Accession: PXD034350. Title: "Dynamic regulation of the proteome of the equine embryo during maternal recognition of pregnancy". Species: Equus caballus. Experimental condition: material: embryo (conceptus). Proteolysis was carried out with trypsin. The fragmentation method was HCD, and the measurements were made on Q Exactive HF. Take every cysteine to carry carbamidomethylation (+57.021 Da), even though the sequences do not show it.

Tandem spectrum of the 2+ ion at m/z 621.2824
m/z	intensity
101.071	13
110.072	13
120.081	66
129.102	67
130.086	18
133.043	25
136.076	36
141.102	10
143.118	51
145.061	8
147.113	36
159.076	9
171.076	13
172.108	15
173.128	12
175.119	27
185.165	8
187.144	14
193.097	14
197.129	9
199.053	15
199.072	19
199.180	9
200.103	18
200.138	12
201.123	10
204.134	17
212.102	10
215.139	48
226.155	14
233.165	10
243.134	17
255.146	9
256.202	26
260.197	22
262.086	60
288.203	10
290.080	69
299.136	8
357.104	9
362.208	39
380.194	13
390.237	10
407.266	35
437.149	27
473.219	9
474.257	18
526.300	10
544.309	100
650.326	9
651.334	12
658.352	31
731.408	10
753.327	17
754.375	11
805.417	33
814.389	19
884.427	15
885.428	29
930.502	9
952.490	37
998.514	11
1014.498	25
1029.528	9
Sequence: CEFFNPGGSVK, probability 99%
PTMs: only the fixed ones | Elemental formula: C55H80N14O17S | Monoisotopic mass: 1240.5547 Da | Precursor mass error: -3.6 ppm | Explained intensity: 43% | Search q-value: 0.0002 | Taxon: Equus caballus
Explained peaks:
mz,ion
120.081,imm. F
129.102,y1-H2O
130.086,y1-NH3
133.043,a1
147.113,y1
212.102,int(PGG)
262.086,a2
290.080,b2
299.136,int(PGGS)
390.237,y4
437.149,b3
526.300,y6-H2O
544.309,y6
658.352,y7
805.417,y8
952.490,y9